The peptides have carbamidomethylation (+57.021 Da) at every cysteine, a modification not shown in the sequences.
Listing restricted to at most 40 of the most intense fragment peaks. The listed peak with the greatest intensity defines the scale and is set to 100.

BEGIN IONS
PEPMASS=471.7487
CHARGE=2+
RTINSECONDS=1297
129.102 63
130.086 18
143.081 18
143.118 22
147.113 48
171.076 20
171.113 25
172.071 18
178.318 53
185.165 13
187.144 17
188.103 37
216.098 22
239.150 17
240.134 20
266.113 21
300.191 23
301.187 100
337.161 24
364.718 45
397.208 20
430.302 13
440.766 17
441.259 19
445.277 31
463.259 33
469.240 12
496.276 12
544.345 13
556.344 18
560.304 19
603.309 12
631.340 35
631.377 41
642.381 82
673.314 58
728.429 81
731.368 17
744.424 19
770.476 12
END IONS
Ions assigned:
  147.113 y1 +K
  673.314 y6
  337.161 y6²⁺
  171.113 b2 +GI
  129.102 y1-H2O
  130.086 y1-NH3
  143.118 a2
Candidates:
* GIVPDEQGK - 0.30
* VAVDPQDAK - 0.10
* PDVANDALK - 0.05
* anything else - 0.55

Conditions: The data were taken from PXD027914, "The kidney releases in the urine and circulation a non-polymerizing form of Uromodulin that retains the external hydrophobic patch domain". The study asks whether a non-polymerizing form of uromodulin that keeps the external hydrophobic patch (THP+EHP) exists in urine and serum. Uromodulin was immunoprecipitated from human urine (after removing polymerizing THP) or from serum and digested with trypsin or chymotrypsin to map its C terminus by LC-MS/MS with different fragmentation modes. Experimental condition: organism: Homo sapiens; method: Orbitrap Fusion Lumos, trypsin digest, EThcD. The proteins were cleaved with trypsin. Fragmentation: HCD.